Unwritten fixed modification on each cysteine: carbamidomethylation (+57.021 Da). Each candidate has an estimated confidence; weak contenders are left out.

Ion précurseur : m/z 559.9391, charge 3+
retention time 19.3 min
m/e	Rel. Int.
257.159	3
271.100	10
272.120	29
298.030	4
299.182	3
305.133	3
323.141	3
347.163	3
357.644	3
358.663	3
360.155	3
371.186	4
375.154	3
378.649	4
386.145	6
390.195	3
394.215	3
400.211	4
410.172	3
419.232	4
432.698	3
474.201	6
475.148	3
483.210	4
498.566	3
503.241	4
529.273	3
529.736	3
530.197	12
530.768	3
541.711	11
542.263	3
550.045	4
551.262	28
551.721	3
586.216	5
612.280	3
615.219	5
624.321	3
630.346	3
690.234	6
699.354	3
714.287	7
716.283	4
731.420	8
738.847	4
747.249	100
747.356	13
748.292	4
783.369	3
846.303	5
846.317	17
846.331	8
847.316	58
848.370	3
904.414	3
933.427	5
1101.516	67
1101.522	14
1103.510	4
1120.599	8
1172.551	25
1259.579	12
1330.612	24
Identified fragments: 747.356: y8, 933.427: y10, 1101.516: y12, 551.262: y12^2, 1172.551: y13, 1259.579: y14, 1330.612: y15, 498.566: y16^3, 419.232: b4, 542.263: y12-18^2, 738.847: y16-17^2, 257.159: internal AGK
Proposed sequence: ALYASAPAADGAGKDDGK - probable
Modifications: none
Precursor mass error: -3.0 ppm
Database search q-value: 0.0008
Protein match: TolB protein (CCNA_00115, A0A0H3C2S9)
Protein positions: 640-657
Species: Caulobacter vibrioides
Cleavage: one end was not made by the enzyme

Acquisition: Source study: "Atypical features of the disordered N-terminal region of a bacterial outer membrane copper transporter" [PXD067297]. The sample was prepared from Caulobacter vibrioides NA1000. Sample details: strain: NA1000; medium: PYE. Digested with trypsin. Acquisition instrument: timsTOF Pro.